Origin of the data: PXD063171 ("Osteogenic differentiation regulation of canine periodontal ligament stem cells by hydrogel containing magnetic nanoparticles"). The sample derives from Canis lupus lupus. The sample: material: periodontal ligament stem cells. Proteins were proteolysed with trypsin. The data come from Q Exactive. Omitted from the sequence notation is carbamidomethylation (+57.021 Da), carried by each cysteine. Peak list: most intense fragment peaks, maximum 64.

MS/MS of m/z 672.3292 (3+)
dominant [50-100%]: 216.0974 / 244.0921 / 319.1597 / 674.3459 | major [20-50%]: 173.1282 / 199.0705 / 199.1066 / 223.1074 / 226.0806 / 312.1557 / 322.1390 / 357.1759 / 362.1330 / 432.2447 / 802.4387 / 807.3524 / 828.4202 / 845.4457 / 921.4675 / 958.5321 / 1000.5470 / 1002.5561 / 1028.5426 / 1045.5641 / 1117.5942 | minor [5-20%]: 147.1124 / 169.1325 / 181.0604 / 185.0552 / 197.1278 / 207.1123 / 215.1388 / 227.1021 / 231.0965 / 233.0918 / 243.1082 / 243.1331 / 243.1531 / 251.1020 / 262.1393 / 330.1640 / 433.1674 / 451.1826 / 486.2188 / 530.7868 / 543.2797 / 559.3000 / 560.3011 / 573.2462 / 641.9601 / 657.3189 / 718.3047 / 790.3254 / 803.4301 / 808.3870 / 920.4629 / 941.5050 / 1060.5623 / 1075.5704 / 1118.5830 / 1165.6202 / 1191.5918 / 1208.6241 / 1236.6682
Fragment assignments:
mz,ion
674.3459,y6
244.0921,b2
319.1597,y3
216.0974,a2
828.4202,y7-17
357.1759,b3
1028.5426,y9-17
432.2447,y4
1045.5641,y9
845.4457,y7
312.1557,int LES-18
958.5321,y8
226.0806,b2-18
322.1390,int SYA
223.1074,int SY-28
807.3524,b7
941.5050,y8-17
147.1124,y1
560.3011,y5
243.1082,int NQ
251.1020,int SY
1208.6241,y10
243.1331,int EL
657.3189,y6-17
486.2188,b4
262.1393,y2
718.3047,b6-18
215.1388,int EL-28
790.3254,b7-17
573.2462,b5
451.1826,int ESYA
1191.5918,y10-17
543.2797,y5-17
330.1640,int LES
233.0918,int SY-18
Best hit: NELESYAYSLK[Carbamyl]NQIGDK (0.90)
Modifications: carbamylation on K11 | Theoretical neutral mass: 2013.9643 Da | Mass error: +0.7 ppm | Explained intensity: 64% | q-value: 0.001 | Source protein: Endoplasmic reticulum chaperone BIP (HSPA5, A0A8C0MIT4) | Measured neutral mass: 2013.966 Da | Order taken from the database: N1-E2, Y6-A7